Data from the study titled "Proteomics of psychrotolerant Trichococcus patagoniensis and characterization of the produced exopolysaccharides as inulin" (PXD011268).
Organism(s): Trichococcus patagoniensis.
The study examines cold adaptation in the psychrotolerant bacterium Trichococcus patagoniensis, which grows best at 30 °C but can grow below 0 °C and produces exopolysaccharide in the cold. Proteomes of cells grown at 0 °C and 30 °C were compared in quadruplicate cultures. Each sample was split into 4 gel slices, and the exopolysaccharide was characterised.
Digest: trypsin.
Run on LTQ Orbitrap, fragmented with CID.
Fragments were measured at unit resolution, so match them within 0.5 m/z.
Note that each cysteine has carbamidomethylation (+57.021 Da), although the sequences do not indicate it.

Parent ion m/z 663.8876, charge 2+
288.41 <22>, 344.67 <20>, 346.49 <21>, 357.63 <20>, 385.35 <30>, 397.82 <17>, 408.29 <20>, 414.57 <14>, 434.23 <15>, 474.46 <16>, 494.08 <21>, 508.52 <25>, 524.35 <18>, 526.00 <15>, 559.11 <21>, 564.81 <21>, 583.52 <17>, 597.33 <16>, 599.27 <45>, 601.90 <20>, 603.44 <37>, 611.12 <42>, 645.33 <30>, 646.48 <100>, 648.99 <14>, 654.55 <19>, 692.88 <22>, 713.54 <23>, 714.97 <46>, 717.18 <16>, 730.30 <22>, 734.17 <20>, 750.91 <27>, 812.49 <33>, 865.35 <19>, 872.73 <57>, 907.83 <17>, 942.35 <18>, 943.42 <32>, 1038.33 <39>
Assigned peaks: y3 +IPR = 385.35 | y6 +TLN = 713.54 | y7 +V = 812.49 | b9 = 942.35 | b6-NH3 = 597.33
Match: MNLGVVTLNIPR - fairly confident, 90%
Mods: none
Chemical formula: C58H103N17O16S
Mass error: +8.8 ppm
Backbone bonds with an ion: 3 of 11
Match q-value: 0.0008
Protein match: Ribonucleoside-triphosphate reductase class III catalytic subunit (C8U37_11194, A0A2T5IJN1)
Location: 431-442
Protein's organism: Trichococcus patagoniensis